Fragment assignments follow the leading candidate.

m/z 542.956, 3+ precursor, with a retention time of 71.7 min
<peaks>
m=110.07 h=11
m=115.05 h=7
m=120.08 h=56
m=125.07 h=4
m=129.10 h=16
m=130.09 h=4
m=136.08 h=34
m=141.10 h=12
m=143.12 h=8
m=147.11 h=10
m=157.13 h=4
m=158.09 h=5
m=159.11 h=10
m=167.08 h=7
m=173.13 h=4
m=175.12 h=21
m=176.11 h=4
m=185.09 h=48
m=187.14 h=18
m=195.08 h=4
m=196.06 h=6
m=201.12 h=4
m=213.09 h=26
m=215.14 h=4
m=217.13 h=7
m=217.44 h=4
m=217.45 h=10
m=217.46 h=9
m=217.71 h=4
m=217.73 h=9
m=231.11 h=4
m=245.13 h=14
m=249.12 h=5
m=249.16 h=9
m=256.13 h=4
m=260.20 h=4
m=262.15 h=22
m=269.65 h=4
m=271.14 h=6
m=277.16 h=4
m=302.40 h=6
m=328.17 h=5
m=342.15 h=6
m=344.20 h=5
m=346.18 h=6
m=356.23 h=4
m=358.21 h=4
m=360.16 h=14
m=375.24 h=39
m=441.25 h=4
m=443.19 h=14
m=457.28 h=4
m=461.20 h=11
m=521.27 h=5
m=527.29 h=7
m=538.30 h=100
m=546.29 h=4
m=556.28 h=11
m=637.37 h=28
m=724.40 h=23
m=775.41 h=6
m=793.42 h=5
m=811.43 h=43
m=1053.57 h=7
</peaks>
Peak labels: 120.08 imm F, 136.08 imm Y, 158.09 y1-NH3+, 173.13 LS-CO internal, 175.12 y1+, 185.09 a2+, 187.14 TL-CO internal, 195.08 b2-H2O+, 201.12 LS internal, 213.09 b2+, 215.14 TL internal, 231.11 FT-H2O internal, 245.13 y2-NH3+, 249.12 FT internal, 249.16 YL-CO internal, 262.15 y2+, 269.65 y4++, 277.16 YL internal, 328.17 PFT-H2O internal, 342.15 b3-H2O+, 346.18 PFT internal, 356.23 LK[+114.0429] internal, 358.21 y3-NH3+, 360.16 b3+, 375.24 y3+, 443.19 b4-H2O+, 457.28 TLK[+114.0429] internal, 461.20 b4+, 521.27 y4-NH3+, 527.29 y8++, 538.30 y4+, 556.28 b5-H2O+, 637.37 y5+, 724.40 y6+, 793.42 y7-H2O+, 811.43 y7+, 1053.57 y8+
ID: DPFTLK[+114.0429]SSVYLSR
Probability correct: 99%
PTMs: a diglycine remnant of ubiquitin on K6; Formula: C73H115N19O23; Calculated mass: 1625.8413 Da; Bonds covered: 11 of 12; Protein: Protein-tyrosine sulfotransferase 2 (TPST2, O60704); Protein's organism: Homo sapiens; Stretches of unproven order: D1-P2

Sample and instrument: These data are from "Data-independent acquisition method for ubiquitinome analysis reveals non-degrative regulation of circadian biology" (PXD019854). Sample organism: Homo sapiens. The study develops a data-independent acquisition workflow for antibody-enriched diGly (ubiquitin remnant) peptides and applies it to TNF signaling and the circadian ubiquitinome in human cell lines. Sample details: strain: U2OS; material: cells; treatment: MG132 (proteasome inhibitor); dose: 10 µM; time: 4 h; medium: DMEM with 10% fetal bovine serum; extract: diGly (K-ε-GG) antibody enrichment; fraction: pool P2. The enzyme used for digestion was trypsin. Fragmentation was carried out by HCD, with Q Exactive as the instrument.